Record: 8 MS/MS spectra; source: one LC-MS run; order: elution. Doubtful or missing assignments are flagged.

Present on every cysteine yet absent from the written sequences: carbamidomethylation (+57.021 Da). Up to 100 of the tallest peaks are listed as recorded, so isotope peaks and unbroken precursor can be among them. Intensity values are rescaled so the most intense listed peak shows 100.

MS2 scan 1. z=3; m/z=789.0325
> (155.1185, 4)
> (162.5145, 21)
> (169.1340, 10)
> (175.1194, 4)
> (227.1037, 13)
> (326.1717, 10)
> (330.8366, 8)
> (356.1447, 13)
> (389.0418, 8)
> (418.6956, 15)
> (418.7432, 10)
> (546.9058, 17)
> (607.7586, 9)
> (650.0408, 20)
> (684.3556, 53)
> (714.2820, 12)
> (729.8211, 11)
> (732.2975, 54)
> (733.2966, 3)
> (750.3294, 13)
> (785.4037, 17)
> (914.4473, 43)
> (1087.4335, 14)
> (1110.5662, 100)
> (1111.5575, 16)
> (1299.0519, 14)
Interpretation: YHSESQPEEPAPVETPPDEVK
Confidence: high
PTMs: none | Precursor error: -0.0 ppm | Observed mass: 2364.076 Da
Peak assignments:
684.3556: y(6)
785.4037: y(7)
914.4473: y(8)
1110.5662: y(10)
732.2975: b(6)
1087.4335: b(9)
714.2820: b(6)-H2O
227.1037: PE internal
326.1717: PVE internal
356.1447: PEE internal
733.2966: b(6) M+1

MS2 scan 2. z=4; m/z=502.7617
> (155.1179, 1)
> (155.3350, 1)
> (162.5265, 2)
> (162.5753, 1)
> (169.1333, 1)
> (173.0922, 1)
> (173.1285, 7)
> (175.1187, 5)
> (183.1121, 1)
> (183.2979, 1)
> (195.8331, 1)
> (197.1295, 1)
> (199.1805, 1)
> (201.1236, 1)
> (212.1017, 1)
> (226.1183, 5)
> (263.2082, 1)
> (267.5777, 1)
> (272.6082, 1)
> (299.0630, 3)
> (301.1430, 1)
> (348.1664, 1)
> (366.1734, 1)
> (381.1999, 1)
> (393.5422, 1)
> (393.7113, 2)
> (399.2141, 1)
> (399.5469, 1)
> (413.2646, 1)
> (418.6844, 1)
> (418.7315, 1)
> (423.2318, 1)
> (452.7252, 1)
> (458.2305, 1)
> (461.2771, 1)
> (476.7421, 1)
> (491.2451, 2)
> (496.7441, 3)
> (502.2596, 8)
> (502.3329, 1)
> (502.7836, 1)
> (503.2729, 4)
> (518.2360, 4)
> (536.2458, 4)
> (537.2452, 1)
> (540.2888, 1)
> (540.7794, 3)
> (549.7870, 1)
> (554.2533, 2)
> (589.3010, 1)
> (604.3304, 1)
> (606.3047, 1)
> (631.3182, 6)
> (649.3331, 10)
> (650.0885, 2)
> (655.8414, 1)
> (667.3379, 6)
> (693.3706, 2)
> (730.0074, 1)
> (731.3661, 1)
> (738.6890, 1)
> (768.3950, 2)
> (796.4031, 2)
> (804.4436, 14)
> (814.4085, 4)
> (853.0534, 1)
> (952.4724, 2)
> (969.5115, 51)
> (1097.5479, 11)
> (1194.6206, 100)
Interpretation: EVHTSLFPQPVRDTPER
Confidence: high
PTMs: none | Precursor error: +0.2 ppm | From protein: Leucine-rich repeat-containing protein DDB_G0290503 (LOC113044981, A0A6P6JM75) | Location: 1181-1197 | Observed mass: 2007.018 Da
Peak assignments:
175.1187: y(1)
969.5115: y(8)
1194.6206: y(10)
366.1734: b(3)
554.2533: b(5)
667.3379: b(6)
814.4085: b(7)
952.4724: y(8)-NH3
476.7421: y(8)-NH3²⁺
540.2888: y(9)-H2O²⁺
540.7794: y(9)-NH3²⁺
589.3010: y(10)-NH3²⁺
348.1664: b(3)-H2O
536.2458: b(5)-H2O
649.3331: b(6)-H2O
796.4031: b(7)-H2O
201.1236: a(2)
169.1333: PV-CO internal
197.1295: PV internal
226.1183: PQ internal
693.3706: PQPVRD internal
537.2452: b(5)-H2O M+1

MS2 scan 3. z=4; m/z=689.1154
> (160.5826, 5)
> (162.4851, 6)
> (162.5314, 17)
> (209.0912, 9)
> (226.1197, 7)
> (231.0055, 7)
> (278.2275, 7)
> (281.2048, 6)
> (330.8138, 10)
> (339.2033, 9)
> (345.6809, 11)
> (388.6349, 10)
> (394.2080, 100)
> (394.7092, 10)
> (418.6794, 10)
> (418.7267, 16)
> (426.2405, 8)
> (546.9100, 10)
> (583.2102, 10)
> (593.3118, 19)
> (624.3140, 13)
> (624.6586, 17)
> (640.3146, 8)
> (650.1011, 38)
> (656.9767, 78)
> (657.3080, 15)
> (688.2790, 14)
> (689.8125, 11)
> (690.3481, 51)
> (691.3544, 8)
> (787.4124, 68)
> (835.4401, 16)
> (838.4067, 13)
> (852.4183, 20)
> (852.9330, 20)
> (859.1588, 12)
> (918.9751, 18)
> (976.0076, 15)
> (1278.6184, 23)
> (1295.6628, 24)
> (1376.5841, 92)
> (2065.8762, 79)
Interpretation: NKPLQSPALTPSSHPNPSIPPYASPR
Confidence: high
PTMs: none | Precursor error: +1.0 ppm | From protein: Paired amphipathic helix protein Sin3a (LOC113043156, A0A6P6JCJ4) | Location: 257-282 | Observed mass: 2752.432 Da
Peak assignments:
593.3118: y(5)
345.6809: y(6)²⁺
787.4124: y(7)
394.2080: y(7)²⁺
1295.6628: y(12)
852.4183: y(16)²⁺
418.7267: b(8)²⁺
835.4401: b(16)²⁺
226.1197: b(2)-NH3
918.9751: b(18)-NH3²⁺
339.2033: PLQ internal
394.7092: y(7)²⁺ M+1

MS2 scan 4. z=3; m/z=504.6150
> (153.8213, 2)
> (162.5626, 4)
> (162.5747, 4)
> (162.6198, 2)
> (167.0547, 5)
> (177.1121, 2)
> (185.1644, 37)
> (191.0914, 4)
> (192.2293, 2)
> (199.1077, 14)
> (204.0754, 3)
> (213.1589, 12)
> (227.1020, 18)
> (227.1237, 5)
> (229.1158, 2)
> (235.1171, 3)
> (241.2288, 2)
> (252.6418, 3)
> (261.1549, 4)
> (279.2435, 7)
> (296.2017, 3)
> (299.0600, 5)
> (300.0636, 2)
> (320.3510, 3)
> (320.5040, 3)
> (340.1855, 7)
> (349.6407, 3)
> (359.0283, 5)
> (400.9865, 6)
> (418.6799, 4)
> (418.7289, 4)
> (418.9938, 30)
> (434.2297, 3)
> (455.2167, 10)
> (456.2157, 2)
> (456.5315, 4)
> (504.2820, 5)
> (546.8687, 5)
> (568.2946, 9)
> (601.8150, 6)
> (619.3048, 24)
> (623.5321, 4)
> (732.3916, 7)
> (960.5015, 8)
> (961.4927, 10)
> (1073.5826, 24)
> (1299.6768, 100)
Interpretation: LVPELDLLDDKNK
Confidence: very high
PTMs: none | Precursor error: -0.7 ppm | Observed mass: 1510.823 Da
Peak assignments:
261.1549: y(2)
252.6418: y(4)²⁺
619.3048: y(5)
732.3916: y(6)
960.5015: y(8)
1073.5826: y(9)
601.8150: y(10)²⁺
1299.6768: y(11)
213.1589: b(2)
185.1644: a(2)
199.1077: PE-CO internal
227.1020: PE internal
229.1158: LD internal
340.1855: PEL internal
568.2946: PELDL internal

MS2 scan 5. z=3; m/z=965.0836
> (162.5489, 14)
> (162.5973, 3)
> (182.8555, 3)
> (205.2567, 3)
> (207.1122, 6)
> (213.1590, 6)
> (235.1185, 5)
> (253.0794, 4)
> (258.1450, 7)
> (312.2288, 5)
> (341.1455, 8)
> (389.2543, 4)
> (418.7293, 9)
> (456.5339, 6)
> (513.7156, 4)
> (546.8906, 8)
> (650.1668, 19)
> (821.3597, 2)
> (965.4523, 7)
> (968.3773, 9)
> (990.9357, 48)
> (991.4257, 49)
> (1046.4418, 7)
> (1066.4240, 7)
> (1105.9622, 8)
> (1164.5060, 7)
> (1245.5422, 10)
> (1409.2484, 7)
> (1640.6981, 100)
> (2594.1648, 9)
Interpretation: GLSFDYTEPQDPHQGGPVGWECSSDK
Confidence: low
Observed mass: 2892.229 Da
Peak assignments:
968.3773: y(8)
1164.5060: y(10)
1640.6981: y(15)
990.9357: y(18)²⁺
1105.9622: y(20)²⁺
258.1450: b(3)
1046.4418: y(19)-H2O²⁺
235.1185: PH internal
341.1455: PQD internal

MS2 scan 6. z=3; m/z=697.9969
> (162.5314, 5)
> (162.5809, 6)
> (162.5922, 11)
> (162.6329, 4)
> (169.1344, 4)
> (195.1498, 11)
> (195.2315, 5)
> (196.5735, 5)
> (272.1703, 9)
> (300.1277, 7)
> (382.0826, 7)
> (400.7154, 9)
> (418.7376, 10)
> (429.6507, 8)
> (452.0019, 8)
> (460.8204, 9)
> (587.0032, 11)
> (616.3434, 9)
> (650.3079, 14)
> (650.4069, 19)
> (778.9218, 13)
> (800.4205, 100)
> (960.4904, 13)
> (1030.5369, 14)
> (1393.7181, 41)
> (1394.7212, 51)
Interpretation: AMSGSLGDIS(+79.97)PPVPSSIGSPR
Confidence: low
Lower-ranked matches: AMSGS(+79.97)LGDISPPVPSSIGSPR (very low); AMS(+79.97)GSLGDISPPVPSSIGSPR (very low)
Observed mass: 2090.969 Da
Peak assignments (top candidate):
272.1703: y(2)
616.3434: y(6)
800.4205: y(8)
400.7154: y(8)²⁺

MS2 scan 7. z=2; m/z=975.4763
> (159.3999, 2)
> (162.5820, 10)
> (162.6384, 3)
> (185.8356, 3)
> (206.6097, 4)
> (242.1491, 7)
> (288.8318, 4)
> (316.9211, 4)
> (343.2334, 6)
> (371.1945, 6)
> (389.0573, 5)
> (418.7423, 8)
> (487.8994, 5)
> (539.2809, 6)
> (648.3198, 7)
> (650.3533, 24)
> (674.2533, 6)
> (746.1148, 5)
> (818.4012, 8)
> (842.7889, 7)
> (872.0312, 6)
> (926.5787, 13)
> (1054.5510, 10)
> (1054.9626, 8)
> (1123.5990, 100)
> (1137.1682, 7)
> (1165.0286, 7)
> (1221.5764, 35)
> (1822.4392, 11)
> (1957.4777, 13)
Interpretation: IQEATSVPS(+79.97)PLVDDLSAK
Confidence: low
Observed mass: 1948.938 Da
Peak assignments:
648.3198: y(6)
1221.5764: y(11)
242.1491: b(2)
371.1945: b(3)
1123.5990: y(11)-H3PO4

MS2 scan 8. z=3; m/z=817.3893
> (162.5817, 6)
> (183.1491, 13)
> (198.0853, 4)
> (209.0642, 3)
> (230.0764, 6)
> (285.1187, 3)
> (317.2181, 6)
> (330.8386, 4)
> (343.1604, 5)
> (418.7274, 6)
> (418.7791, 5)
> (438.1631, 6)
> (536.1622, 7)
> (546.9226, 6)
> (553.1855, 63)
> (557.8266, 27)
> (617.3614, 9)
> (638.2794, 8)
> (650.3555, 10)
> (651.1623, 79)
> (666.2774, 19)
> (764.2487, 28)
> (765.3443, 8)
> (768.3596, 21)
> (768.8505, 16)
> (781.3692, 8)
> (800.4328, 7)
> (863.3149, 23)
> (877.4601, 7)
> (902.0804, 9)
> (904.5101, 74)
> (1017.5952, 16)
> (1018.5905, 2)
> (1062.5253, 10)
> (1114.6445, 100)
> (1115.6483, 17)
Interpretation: (-17.03)-QES(+79.97)QDIVLGGDMPISSIQATVAK
Confidence: high
PTMs: cyclisation to pyroglutamate on the N-terminus and phosphorylation on S3 | Precursor error: +0.5 ppm | From protein: Tyrosine-protein phosphatase non-receptor type 23 (ptpn23a, A0A6P6R3D2) | Location: 1776-1798 | Observed mass: 2449.146 Da
Peak assignments:
317.2181: y(3)
617.3614: y(6)
904.5101: y(9)
1017.5952: y(10)
1114.6445: y(11)
557.8266: y(11)²⁺
651.1623: b(5)
764.2487: b(6)
863.3149: b(7)
438.1631: b(4)-H3PO4
553.1855: b(5)-H3PO4
666.2774: b(6)-H3PO4
765.3443: b(7)-H3PO4
230.0764: GGD internal
343.1604: LGGD internal
1018.5905: y(10) M+1
1115.6483: y(11) M+1

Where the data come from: Source organism: Carassius carassius. Experimental condition: material: brain; extract: phosphopeptides (TiO2 enrichment). Digestion was done with trypsin. Measured on Q Exactive.